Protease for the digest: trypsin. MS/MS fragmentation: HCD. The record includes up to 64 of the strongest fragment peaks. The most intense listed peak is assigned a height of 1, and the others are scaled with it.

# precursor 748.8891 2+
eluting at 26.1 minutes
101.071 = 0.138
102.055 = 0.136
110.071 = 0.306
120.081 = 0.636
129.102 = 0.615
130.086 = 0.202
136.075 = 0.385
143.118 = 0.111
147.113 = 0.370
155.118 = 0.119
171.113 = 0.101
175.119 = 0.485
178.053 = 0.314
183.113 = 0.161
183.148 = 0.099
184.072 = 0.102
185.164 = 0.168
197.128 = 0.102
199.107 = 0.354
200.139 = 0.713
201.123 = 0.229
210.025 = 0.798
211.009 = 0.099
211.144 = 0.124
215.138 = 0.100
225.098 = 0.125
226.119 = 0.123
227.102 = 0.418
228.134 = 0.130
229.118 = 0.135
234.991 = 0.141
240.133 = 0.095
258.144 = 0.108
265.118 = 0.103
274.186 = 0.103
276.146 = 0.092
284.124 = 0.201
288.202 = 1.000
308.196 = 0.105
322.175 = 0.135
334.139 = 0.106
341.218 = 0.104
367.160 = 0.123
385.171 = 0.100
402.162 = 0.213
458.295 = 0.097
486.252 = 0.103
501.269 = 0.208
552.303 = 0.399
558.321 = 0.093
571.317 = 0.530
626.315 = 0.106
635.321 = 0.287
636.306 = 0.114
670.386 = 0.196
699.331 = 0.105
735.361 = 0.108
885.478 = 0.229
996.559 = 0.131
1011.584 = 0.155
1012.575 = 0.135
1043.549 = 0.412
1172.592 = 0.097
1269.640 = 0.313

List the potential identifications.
{"NLPQ[+0.9840]GTSQVPADLR": "99%"}

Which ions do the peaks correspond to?
Imm-Q = 101.071 | y1 = 175.119 | a2 = 200.139 | b2 = 228.134 | internal PQ[+0.9840]G = 284.124 | y2 = 288.202 | internal PQ[+0.9840]GT = 385.171 | y5 = 571.317 | y12-H2O 2+ = 626.315 | y12 2+ = 635.321 | y6 = 670.386 | b7 = 699.331 | y8 = 885.478 | y10 = 1043.549 | y11 = 1172.592 | y12 = 1269.640